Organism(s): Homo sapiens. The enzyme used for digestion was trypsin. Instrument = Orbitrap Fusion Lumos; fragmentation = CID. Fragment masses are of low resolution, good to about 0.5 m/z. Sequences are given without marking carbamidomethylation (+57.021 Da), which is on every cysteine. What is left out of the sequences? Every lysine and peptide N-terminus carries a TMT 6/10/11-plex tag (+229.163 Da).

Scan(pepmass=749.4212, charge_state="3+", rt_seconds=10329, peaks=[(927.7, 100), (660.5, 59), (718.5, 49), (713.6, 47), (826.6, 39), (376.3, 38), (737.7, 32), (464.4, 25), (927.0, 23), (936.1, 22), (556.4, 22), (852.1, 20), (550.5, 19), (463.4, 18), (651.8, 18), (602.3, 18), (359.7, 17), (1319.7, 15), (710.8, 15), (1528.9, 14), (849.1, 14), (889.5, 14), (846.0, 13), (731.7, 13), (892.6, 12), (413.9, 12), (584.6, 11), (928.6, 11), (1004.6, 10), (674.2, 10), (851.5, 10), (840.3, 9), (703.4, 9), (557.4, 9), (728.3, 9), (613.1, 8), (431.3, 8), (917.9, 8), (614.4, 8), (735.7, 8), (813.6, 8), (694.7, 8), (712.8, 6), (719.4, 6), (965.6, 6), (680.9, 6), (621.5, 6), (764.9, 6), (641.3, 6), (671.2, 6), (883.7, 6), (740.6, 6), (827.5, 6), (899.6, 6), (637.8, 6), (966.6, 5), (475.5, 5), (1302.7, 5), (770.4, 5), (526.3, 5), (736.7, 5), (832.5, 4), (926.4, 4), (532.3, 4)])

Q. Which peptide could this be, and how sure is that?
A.
  LSALVLTPSMDGNPASSK (confidence 0.99)

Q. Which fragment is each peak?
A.
| m/z | ion |
|---|---|
| 376.3 | y1 |
| 463.4 | y2 |
| 550.5 | y3 |
| 621.5 | y4 |
| 718.5 | y5 |
| 359.7 | y5(2+) |
| 832.5 | y6 |
| 889.5 | y7 |
| 1004.6 | y8 |
| 1319.7 | y11 |
| 660.5 | y11(2+) |
| 710.8 | y12(2+) |
| 614.4 | b4 |
| 713.6 | b5 |
| 826.6 | b6 |
| 413.9 | b6(2+) |
| 927.7 | b7 |
| 464.4 | b7(2+) |
| 556.4 | b9(2+) |
| 1528.9 | b13 |
| 764.9 | b13(2+) |
| 813.6 | b14(2+) |
| 849.1 | b15(2+) |
| 892.6 | b16(2+) |
| 936.1 | b17(2+) |
| 1302.7 | y11-NH3 |
| 613.1 | b10-H2O(2+) |
| 883.7 | b16-H2O(2+) |
| 927.0 | b17-H2O(2+) |
| 719.4 | y5+i |
| 827.5 | b6+i |
| 928.6 | b7+i |

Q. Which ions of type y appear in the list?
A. y1, y2, y3, y4, y5, y6, y7, y8, y11 and y12.